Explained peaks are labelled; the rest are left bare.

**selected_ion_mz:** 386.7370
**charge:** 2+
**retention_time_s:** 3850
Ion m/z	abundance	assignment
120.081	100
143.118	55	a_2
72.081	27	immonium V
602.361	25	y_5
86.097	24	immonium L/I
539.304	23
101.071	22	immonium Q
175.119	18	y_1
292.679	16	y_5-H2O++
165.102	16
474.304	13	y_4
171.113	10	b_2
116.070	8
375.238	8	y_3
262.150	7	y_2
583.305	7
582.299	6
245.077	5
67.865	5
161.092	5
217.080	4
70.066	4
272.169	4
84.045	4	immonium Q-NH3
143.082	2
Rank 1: GIQVISR (99%)
Mods: none
Precursor error: -1.1 ppm
Bonds covered: 5 of 6
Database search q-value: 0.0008
Protein: Transcriptional regulator, Cro/CI family (PP_1716, Q88M58)
Position in protein: 2-8
Protein's organism: Pseudomonas putida
Measured neutral mass: 771.459 Da
Residues whose order the peaks leave open: G1-I2

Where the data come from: Sample: Pseudomonas putida KT2440. Peptides were produced with trypsin as the protease. The instrument in this experiment was LTQ Orbitrap XL.